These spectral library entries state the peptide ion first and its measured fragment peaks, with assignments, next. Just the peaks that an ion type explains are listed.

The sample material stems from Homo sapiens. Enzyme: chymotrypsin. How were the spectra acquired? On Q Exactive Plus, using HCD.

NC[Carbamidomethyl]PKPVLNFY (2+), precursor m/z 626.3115
120.08;100 = imm. F
133.04;4 = imm. C(cam)
136.08;19 = imm. Y
169.13;5 = PV-28 internal
182.08;20 = y1
197.13;5 = PV internal
226.15;18 = PK internal
228.13;5 = LN internal
234.12;11 = NF-28 internal
247.09;12 = a2
258.05;6 = b2-17
262.12;7 = NF internal
275.08;38 = b2
310.21;5 = PVL internal
329.15;20 = y2
422.27;5 = PKPV internal
424.25;7 = PVLN internal
453.73;4 = b8-17^2
535.36;11 = PKPVL internal
571.32;3 = PVLNF internal
649.40;22 = PKPVLN internal
696.35;5 = b6
735.37;8 = y6-17
752.39;8 = y6
792.41;3 = b7-17
809.43;11 = b7
906.45;7 = b8-17
923.48;24 = b8
960.52;9 = y8-17
977.54;14 = y8
Reliability: 99%

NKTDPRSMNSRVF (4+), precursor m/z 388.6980
104.05;8 = imm. M
112.09;5 = imm. R-17
120.08;100 = imm. F
166.09;43 = y1
226.12;21 = b2-17
243.15;20 = b2
265.15;6 = y2
341.19;13 = PRS internal
344.19;6 = b3
345.18;7 = KTD internal
421.26;11 = y3
441.21;9 = b4-18
442.19;8 = b4-17
459.22;68 = b4
472.23;14 = PRSM internal
490.24;7 = y8-17^2
508.29;41 = y4
538.77;19 = y9-17^2
547.28;13 = y9^2
586.27;10 = PRSMN internal
604.32;7 = y5-18
605.31;11 = y5-17
622.33;20 = y5
673.31;6 = PRSMNS internal
Reliability: 99%

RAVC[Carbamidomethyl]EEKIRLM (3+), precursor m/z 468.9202
102.06;84 = imm. E
104.05;18 = imm. M
133.04;20 = imm. C(cam)
150.06;24 = y1
327.21;45 = b3
330.71;18 = y5^2
386.23;29 = y6-18^2
419.24;49 = y3
459.25;30 = a4
462.92;34 = p-18^3
487.24;35 = b4
532.33;100 = y4
616.29;70 = b5
660.43;52 = y5
717.33;20 = a6
745.33;37 = b6
789.47;23 = y6
Reliability: 99%

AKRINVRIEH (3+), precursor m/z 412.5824
102.06;4 = imm. E
110.07;94 = imm. H
129.11;2 = imm. R
156.08;77 = y1
200.14;3 = b2
267.11;3 = y2-18
285.12;2 = y2
327.19;2 = y5^2
356.24;2 = b3
384.21;3 = y6^2
388.90;3 = y9^3
398.20;3 = y3
406.58;14 = p-18^3
406.91;59 = p-17^3
419.77;25 = b7^2
440.75;6 = y7^2
467.80;3 = b8-17^2
476.32;5 = b8^2
510.29;11 = y8-17^2
532.32;10 = b9-17^2
537.28;3 = y4-17
540.83;100 = b9^2
574.34;3 = y9-17^2
582.85;8 = y9^2
Reliability: 99%